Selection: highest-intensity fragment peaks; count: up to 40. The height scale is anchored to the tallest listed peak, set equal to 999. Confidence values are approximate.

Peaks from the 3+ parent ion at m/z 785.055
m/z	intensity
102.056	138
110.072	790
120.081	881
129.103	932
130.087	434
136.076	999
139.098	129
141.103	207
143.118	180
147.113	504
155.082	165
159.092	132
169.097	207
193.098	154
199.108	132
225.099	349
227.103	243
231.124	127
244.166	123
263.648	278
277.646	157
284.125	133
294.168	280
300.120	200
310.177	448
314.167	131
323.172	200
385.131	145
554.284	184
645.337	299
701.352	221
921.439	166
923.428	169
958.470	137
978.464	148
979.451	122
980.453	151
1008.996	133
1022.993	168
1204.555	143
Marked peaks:
y1 147.113
y2 310.177
y7 923.428
b2 294.168
b4 554.284
b4 2+ 277.646
b5 701.352
b7 921.439
b9 1204.555
y1-H2O 129.103
y1-NH3 130.087
GP internal 155.082
PE(cam) internal 284.125
immonium E 102.056
immonium H 110.072
immonium F 120.081
immonium Y 136.076
Possible sequences:
* RHPYFYGPE(cam)LLFHAEEYK [0.25]
* RHPYFYGPELLFH(cam)AEEYK [0.05]
* none of these [0.70]
Same sequence; the site is what is uncertain.

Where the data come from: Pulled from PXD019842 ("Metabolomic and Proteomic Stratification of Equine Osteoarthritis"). Source organism: Equus caballus. Recorded for this sample: material: synovial fluid; extract: native (no depletion). Proteins were digested with trypsin. MS/MS acquired on Q Exactive.